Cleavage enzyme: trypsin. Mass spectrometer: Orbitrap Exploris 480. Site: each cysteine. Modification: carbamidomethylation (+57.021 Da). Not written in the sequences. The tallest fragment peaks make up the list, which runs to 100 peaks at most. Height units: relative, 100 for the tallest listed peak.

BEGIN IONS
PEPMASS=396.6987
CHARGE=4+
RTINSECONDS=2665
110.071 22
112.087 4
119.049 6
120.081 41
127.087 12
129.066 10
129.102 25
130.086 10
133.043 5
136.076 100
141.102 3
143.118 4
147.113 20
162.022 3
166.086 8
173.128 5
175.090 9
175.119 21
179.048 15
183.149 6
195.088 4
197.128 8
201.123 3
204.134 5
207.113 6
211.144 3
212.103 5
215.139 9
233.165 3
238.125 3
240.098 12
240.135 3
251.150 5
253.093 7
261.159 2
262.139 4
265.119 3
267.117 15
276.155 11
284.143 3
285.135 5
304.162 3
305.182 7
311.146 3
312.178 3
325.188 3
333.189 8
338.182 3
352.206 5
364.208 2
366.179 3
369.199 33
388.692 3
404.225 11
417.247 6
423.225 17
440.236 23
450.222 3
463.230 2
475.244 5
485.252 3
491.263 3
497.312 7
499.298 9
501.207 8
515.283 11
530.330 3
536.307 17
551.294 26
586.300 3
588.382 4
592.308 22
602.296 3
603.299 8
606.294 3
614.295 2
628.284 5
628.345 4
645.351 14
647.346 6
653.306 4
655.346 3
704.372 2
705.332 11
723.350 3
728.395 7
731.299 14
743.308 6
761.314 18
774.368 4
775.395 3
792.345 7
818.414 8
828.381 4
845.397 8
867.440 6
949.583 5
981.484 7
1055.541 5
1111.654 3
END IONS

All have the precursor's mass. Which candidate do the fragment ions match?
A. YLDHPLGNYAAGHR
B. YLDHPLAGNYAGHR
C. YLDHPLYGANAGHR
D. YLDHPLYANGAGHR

Result: B, YLDHPLAGNYAGHR. b and y ions matched: 8 for A, 12 for B, 8 for C and 8 for D.

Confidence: 0.99
Explained peaks: 110.071 -> H immonium, 112.087 -> R-NH3 immonium, 136.076 -> Y immonium, 175.119 -> y_1, 265.119 -> b_4^2, 312.178 -> y_2, 366.179 -> LDH internal, 369.199 -> y_3, 440.236 -> y_4, 463.230 -> LDHP internal, 603.299 -> y_5, 628.284 -> b_12-NH3^2, 705.332 -> b_13^2, 774.368 -> y_7, 828.381 -> y_8-NH3, 845.397 -> y_8, 867.440 -> b_8, 981.484 -> b_9, 1055.541 -> y_10